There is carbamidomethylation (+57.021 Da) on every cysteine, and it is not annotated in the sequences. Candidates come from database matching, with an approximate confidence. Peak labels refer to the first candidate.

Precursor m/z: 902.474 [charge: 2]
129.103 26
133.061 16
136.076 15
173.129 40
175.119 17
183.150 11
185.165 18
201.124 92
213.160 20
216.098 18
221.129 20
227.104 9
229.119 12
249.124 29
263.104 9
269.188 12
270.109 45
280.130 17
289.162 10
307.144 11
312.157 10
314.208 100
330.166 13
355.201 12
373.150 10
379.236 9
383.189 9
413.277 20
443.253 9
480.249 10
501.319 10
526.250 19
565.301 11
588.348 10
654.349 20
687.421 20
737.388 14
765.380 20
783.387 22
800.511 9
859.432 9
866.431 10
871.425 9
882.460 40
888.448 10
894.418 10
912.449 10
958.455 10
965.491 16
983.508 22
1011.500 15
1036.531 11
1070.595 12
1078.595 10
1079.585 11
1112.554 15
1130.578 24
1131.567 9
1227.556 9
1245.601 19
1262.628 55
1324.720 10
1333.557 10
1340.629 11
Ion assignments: y1 (133.061), y2 (280.130), y4 (480.249), y6 (737.388), y7 (866.431), y9 (1036.531), y11 (1262.628), b2 (201.124), b3 (314.208), b4 (413.277), b12 (1324.720), y2-NH3 (263.104), y11-NH3 (1245.601), b12-NH3++ (654.349), a2 (173.129), internal-EVT-H2O (312.157), internal-EVT (330.166), internal-PEGLE (526.250)
Suggested sequence: SLLVEPEGLEKEVTFN
Certainty: 99%
Mods: none | Monoisotopic mass: 1802.9302 Da | Explained intensity: 41% | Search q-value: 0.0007 | Measured neutral mass: 1802.933 Da | Cleavage: one end was not made by the enzyme

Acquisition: The sample was taken from Ursus arctos arctos. Sample details: material: blood plasma (EDTA); extract: 50K MWCO filter permeate. The protein sample was treated with trypsin for digestion. Spectra were acquired by HCD fragmentation; the instrument was Q Exactive HF.